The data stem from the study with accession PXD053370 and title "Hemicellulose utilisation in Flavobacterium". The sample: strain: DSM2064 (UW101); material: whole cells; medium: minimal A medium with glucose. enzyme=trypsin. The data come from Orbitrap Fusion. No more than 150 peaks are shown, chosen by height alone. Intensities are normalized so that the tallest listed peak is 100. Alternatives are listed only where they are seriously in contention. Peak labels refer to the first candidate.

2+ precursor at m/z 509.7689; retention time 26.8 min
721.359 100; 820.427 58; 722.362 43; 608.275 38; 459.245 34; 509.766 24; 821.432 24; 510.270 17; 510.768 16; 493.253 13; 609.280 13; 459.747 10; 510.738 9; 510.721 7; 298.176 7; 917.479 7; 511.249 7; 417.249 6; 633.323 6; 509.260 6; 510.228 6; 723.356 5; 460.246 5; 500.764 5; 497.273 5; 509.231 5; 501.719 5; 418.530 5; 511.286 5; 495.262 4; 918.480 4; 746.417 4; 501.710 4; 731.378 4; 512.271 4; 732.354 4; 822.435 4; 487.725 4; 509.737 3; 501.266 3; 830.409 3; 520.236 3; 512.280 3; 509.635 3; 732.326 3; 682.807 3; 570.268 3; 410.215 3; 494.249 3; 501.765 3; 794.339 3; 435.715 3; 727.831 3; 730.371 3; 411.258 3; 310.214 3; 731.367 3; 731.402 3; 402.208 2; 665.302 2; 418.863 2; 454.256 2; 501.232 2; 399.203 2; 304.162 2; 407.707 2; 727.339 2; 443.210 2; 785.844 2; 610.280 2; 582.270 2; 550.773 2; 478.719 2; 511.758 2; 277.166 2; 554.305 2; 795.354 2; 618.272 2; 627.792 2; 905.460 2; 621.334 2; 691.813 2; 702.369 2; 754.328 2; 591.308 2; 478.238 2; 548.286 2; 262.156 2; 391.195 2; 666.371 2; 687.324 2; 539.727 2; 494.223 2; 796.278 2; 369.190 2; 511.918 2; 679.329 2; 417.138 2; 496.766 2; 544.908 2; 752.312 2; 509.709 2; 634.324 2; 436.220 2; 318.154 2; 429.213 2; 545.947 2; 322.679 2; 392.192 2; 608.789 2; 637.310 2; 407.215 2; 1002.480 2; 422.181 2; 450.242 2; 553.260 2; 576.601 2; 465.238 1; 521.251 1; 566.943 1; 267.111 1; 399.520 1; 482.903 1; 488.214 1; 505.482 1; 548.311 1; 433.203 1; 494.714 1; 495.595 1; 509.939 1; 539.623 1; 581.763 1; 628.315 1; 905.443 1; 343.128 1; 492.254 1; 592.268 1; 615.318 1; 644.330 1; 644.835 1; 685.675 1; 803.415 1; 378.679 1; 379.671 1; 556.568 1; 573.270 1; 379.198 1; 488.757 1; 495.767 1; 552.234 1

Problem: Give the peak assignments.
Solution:
m/z 493.253: y4
m/z 608.275: y5 +D
m/z 721.359: y6 +L
m/z 820.427: y7 +V
m/z 917.479: y8 +P
m/z 459.245: y8²⁺
m/z 298.176: b3 +TPV
m/z 411.258: b4 +L
m/z 402.208: y7-NH3²⁺
m/z 450.242: y8-H2O²⁺
m/z 500.764: parent-H2O²⁺
m/z 509.766: parent²⁺
m/z 459.747: y8²⁺ 13C
m/z 460.246: y8²⁺ 13C2
m/z 501.266: parent-H2O²⁺ 13C
m/z 501.765: parent-H2O²⁺ 13C2
m/z 510.270: parent²⁺ 13C
m/z 510.768: parent²⁺ 13C2
m/z 609.280: y5 13C
m/z 610.280: y5 13C2
m/z 722.362: y6 13C
m/z 821.432: y7 13C
m/z 822.435: y7 13C2
m/z 918.480: y8 13C

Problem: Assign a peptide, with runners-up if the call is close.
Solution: TPVLDNFGR
Confidence: 99%

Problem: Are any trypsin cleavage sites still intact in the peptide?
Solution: None.

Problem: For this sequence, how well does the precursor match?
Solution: Referenced to the computed m/z of 509.7694, the error is -1.1 ppm.

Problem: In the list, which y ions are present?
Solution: y4, y5, y6, y7 and y8.

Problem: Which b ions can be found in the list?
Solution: b3 and b4.